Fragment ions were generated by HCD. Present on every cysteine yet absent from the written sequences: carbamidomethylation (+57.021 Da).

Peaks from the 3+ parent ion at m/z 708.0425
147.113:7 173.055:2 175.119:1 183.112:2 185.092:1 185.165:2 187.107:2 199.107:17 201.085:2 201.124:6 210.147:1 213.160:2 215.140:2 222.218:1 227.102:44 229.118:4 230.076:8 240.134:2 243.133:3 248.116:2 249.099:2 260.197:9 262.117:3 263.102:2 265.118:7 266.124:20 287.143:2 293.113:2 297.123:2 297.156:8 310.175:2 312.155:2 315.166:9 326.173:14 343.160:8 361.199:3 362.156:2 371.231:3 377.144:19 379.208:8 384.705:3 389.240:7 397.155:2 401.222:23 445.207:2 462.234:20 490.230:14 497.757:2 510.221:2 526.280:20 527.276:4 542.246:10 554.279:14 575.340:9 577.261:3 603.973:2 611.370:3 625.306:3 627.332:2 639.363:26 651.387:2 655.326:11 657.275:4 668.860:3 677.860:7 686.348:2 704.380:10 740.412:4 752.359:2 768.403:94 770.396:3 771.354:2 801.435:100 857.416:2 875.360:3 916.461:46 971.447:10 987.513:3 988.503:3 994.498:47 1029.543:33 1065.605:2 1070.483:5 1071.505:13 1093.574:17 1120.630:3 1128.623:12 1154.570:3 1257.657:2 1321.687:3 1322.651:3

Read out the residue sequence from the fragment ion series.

Precursor m/z 708.0425, charge 3+, neutral mass 2121.106 Da.

y ladder from the C-terminus, baseline water + proton = 19.018:
y1 147.113: +128.095 = K
y2 260.197: +113.084 = L/I
y3 389.240: +129.043 = E
y5 575.340: +186.100 = a gap that fits S + V (order open)
y6 704.380: +129.040 = E
y7 801.435: +97.055 = P
y8 916.461: +115.026 = D
y9 1029.543: +113.082 = L/I
y10 1128.623: +99.080 = V
y11 1257.657: +129.034 = E
From the end of the y ladder to the whole peptide (MH+): 864.46 = an unresolved gap

Start at 1.007 (a proton) and follow the b series from the N-terminus:
b2 266.124: +265.117 = a gap that fits H + Q (order open)
b3 379.208: +113.084 = L/I
b4 526.280: +147.072 = F
b5 639.363: +113.083 = L/I
b6 768.403: +129.040 = E
b8 994.498: +226.095 = a gap that fits E + P (order open)
b9 1093.574: +99.076 = V
b11 1321.687: +228.113 = a gap that fits D + L/I, or E + V, or M + P (order open)

b 768.403 plus y 1257.657 differs from the neutral mass plus two protons by 97.06 = P

These steps get as far as [265.117 Da]LFLEPEVLDPE[186.100 Da]ELK, leaving the gaps open. Leu and Ile weigh the same, so both are written L.

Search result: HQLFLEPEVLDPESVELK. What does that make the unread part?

265.117 Da is HQ, whose residues add up to 265.117.
186.100 Da is SV, whose residues add up to 186.100.
Its calculated mass is 2121.099 Da, and the precursor gives 2121.106.

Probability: 99%
Assignments: 801.44 [y7+], 768.40 [b6+], 994.50 [b8+], 916.46 [y8+], 227.10 [int. EP], 1029.54 [y9+], 639.36 [b5+], 401.22 [y7++], 526.28 [b4+], 266.12 [b2+], 199.11 [int. EP-CO], 1093.57 [b9+], 554.28 [int. PEVLD], 326.17 [int. PEV], 1128.62 [y10+], 655.33 [int. PESVEL], 704.38 [y6+], 542.25 [int. PESVE], 575.34 [y5+], 260.20 [y2+], 379.21 [b3+], 147.11 [y1+], 389.24 [y3+], 677.86 [y12++], 201.12 [int. EV-CO], 740.41 [a6+], 229.12 [int. EV], 1321.69 [b11+], 988.50 [b17++], 668.86 [y12-H2O++], 371.23 [y3-H2O+], 361.20 [b3-H2O+], 611.37 [a5+], 384.71 [b6++], 243.13 [int. LE], 497.76 [b8++], 1257.66 [y11+], 185.17 [int. VL-CO], 187.11 [int. SV], 215.14 [int. LE-CO], 249.10 [b2-NH3+], 248.12 [b2-H2O+], 213.16 [int. VL]